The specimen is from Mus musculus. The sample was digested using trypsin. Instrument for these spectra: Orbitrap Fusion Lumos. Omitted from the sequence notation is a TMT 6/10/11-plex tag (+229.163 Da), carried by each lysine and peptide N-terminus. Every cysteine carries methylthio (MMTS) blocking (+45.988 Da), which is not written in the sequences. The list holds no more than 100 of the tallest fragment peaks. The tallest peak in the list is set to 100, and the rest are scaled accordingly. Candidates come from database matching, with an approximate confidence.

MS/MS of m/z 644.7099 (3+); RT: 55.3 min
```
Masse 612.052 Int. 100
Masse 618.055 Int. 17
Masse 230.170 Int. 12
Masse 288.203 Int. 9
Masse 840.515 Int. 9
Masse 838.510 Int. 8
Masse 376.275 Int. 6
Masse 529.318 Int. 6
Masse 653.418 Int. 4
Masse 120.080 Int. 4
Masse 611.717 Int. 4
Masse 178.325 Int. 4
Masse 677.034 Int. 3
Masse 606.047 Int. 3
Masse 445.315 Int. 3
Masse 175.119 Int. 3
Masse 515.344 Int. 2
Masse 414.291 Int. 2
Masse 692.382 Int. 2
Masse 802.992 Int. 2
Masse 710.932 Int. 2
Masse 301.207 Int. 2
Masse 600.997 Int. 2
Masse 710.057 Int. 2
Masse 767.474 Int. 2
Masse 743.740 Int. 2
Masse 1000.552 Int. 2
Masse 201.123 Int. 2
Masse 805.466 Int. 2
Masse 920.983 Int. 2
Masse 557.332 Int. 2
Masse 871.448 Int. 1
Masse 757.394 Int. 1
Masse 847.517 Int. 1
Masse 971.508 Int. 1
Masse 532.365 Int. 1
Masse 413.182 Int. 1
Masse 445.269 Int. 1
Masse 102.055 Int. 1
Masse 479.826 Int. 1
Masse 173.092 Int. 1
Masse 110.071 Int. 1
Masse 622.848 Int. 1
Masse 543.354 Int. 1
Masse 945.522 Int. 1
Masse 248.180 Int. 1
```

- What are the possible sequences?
  ALDYIAS(ph)KGVK
Reliability: 99%

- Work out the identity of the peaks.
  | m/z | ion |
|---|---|
| 376.275 | y1 |
| 532.365 | y3 |
| 445.315 | y4 2+ |
| 301.207 | b1 |
| 414.291 | b2 |
| 529.318 | b3 |
| 692.382 | b4 |
| 805.466 | b5 |
| 515.344 | y3-NH3 |
| 479.826 | y5-H3PO4 2+ |
| 653.418 | y8-H3PO4 2+ |
| 710.932 | y9-H3PO4 2+ |
| 767.474 | y10-H3PO4 2+ |
| 945.522 | b7-H3PO4 |
| 612.052 | precursor-H3PO4 3+ |
| 230.170 | whole tag |

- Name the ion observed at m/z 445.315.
  The peak at m/z 445.315 comes from y4 2+, that is, the last 4 residues (KGVK), charge 2+.

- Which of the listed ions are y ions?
  y1, y3 and y4.

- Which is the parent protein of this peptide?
  Alpha-actinin-2 (Actn2, Q9JI91), residues 103 to 113.

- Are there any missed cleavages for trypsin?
  1; cleavage was missed after K8.